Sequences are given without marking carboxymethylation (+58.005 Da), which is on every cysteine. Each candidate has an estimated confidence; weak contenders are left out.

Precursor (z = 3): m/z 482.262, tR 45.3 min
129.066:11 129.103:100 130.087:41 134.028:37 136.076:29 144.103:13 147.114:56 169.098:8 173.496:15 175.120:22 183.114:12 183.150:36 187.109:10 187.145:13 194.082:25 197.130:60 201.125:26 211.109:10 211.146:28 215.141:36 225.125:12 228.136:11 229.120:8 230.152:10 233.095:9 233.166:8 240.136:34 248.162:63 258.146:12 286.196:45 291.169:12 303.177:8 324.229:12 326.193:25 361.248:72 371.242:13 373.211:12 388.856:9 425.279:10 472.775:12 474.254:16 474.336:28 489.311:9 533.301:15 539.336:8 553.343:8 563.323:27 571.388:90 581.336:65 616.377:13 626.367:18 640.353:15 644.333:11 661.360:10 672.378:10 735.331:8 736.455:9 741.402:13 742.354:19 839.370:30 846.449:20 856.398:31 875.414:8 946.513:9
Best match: ELEKVCNPIITK - 0.99
Modifications: only the fixed ones
Share of listed intensity explained: 56%
Bonds covered: 6 of 11
Precursor neutral mass: 1443.764 Da
Order taken from the database: E1-V5, C6-N7
What each peak is:
129.066 11 none
129.103 100 y1-H2O
130.087 41 y1-NH3
134.028 37 none
136.076 29 none
144.103 13 none
147.114 56 y1
169.098 8 none
173.496 15 none
175.120 22 none
183.114 12 none
183.150 36 int. PI-CO
187.109 10 none
187.145 13 none
194.082 25 none
197.130 60 none
201.125 26 none
211.109 10 none
211.146 28 int. PI
215.141 36 a2
225.125 12 b2-H2O
228.136 11 none
229.120 8 none
230.152 10 y2-H2O
233.095 9 none
233.166 8 none
240.136 34 int. EK-H2O
248.162 63 y2
258.146 12 int. EK
286.196 45 y5++
291.169 12 b5-H2O++
303.177 8 none
324.229 12 int. PII
326.193 25 none
361.248 72 y3
371.242 13 none
373.211 12 none
388.856 9 none
425.279 10 int. PIIT
472.775 12 none
474.254 16 none
474.336 28 y4
489.311 9 none
533.301 15 none
539.336 8 none
553.343 8 none
563.323 27 none
571.388 90 y5
581.336 65 b5-H2O
616.377 13 none
626.367 18 none
640.353 15 none
644.333 11 none
661.360 10 none
672.378 10 none
735.331 8 none
736.455 9 none
741.402 13 none
742.354 19 b6-H2O
839.370 30 none
846.449 20 y7
856.398 31 b7-H2O
875.414 8 none
946.513 9 none

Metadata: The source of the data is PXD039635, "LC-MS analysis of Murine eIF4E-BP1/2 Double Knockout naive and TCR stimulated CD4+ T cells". The origin of the sample is Mus musculus. Sample conditions: material: CD4+ T cells. The proteins had been digested by trypsin. Acquisition was done on Orbitrap Fusion.